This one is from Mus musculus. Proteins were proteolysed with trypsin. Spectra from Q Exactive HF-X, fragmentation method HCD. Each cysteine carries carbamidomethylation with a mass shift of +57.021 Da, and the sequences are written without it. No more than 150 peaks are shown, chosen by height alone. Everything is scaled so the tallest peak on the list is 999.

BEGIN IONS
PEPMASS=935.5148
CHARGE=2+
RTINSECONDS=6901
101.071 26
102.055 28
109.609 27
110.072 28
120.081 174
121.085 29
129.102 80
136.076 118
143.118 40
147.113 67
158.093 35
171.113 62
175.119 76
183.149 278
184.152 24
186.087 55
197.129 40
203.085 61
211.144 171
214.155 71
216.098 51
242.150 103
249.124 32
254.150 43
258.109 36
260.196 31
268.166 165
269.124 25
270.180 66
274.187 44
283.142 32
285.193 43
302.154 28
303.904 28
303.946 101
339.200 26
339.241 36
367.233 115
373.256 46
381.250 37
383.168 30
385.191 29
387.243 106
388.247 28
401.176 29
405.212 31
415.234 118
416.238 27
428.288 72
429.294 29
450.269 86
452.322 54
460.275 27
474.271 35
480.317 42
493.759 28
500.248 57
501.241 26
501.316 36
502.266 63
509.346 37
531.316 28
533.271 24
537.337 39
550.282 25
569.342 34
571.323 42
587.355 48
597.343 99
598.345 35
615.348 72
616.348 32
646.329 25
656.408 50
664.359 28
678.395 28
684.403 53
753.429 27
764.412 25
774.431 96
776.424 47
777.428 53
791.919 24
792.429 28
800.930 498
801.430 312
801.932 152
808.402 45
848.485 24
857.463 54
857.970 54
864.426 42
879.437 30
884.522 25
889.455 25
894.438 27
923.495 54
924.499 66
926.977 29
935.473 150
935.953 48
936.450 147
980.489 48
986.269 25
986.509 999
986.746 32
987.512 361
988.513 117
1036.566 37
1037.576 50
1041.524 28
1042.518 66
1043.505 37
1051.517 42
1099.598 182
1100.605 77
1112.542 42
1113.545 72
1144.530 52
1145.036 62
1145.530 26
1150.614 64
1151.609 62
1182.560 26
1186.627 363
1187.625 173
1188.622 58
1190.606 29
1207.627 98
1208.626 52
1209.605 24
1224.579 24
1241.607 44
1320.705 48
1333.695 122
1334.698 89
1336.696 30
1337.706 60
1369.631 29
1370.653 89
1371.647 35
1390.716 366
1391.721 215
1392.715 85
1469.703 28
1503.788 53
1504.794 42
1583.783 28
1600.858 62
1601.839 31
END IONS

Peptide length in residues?
17 amino acid residues.

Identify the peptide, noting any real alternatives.
VGLPIGFSLPDCLQVVR
Posterior probability: 0.99

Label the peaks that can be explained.
101.071  Imm-Q
120.081  Imm-F
121.085  Imm-F isotope
129.102  a(2)
143.118  int(GL-CO)
158.093  y(1)-NH3
171.113  int(GL)
175.119  y(1)
183.149  int(LP-CO)
184.152  int(LP-CO) isotope
211.144  int(LP)
214.155  int(LQ-CO)
242.150  int(LQ)
268.166  int(GLP)
270.180  b(3)
274.187  y(2)
339.241  a(4)
367.233  b(4)
373.256  y(3)
381.250  int(GLPI)
405.212  int(IGFS)
415.234  int(PIGF)
416.238  int(PIGF) isotope
452.322  a(5)
480.317  b(5)
493.759  y(8)^2
501.316  y(4)
502.266  int(PIGFS)
509.346  a(6)
537.337  b(6)
615.348  int(PIGFSL)
616.348  int(PIGFSL) isotope
684.403  b(7)
753.429  b(8)-H2O
774.431  y(6)
791.919  y(14)-H2O^2
800.930  y(14)^2
801.430  y(14)^2 isotope
801.932  y(14)^2 2nd isotope
857.463  y(15)^2
857.970  y(15)^2 isotope
884.522  b(9)
889.455  y(7)
986.509  y(8)
987.512  y(8) isotope
988.513  y(8) 2nd isotope
1099.598  y(9)
1100.605  y(9) isotope
1186.627  y(10)
1187.625  y(10) isotope
1188.622  y(10) 2nd isotope
1333.695  y(11)
1334.698  y(11) isotope
1390.716  y(12)
1391.721  y(12) isotope
1392.715  y(12) 2nd isotope
1503.788  y(13)
1504.794  y(13) isotope
1600.858  y(14)
Looks chimeric with: NATNVEQAFMTMAAEIK (2+), giving y(1) 147.113, b(2) 186.087, y(2) 260.196, b(4) 401.176, y(4) 460.275, b(5) 500.248, y(5) 531.316, y(8) 894.438, y(10) 1112.542